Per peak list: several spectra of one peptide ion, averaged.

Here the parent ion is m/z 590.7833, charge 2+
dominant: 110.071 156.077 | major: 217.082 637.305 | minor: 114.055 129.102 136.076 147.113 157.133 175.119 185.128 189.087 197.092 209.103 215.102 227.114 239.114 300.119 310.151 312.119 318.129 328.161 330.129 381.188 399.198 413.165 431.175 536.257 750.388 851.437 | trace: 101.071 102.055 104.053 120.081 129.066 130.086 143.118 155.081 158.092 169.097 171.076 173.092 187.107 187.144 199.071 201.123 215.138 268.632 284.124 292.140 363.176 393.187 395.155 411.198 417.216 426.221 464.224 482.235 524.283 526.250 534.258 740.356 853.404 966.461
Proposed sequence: [+42.0106]-ATDTLTHATAH, probability 0.99
Explained intensity: 75% | Backbone bonds with an ion: 10 of 10 | Protein: Cytochrome bo(3) ubiquinol oxidase subunit 3 (cyoC, P0ABJ3) | Location: 2-12 | Taxon: Escherichia coli
Fragment ions:
| m/z | ion |
|---|---|
| 156.08 | y1 |
| 227.11 | y2 |
| 328.16 | y3 |
| 399.20 | y4 |
| 536.26 | y5 |
| 268.63 | y5^2 |
| 637.31 | y6 |
| 750.39 | y7 |
| 851.44 | y8 |
| 426.22 | y8^2 |
| 966.46 | y9 |
| 534.26 | y10^2 |
| 114.06 | b1 |
| 215.10 | b2 |
| 330.13 | b3 |
| 431.18 | b4 |
| 853.40 | b8 |
| 209.10 | y2-18 |
| 310.15 | y3-18 |
| 381.19 | y4-18 |
| 417.22 | y8-18^2 |
| 197.09 | b2-18 |
| 312.12 | b3-18 |
| 413.17 | b4-18 |
| 526.25 | b5-18 |
| 187.11 | a2 |
| 155.08 | internal-AT-18 |
| 173.09 | internal-AT |
| 187.14 | internal-TL-28 |
| 189.09 | internal-TD-28 |
| 199.07 | internal-TD-18 |
| 215.14 | internal-TL |
| 217.08 | internal-TD |
| 239.11 | internal-TH |
| 300.12 | internal-TDT-18 |
| 318.13 | internal-TDT |
| 411.20 | internal-THAT |
| 110.07 | H immonium |

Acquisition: Taxonomy: Escherichia coli. MS2 fragmentation method: HCD.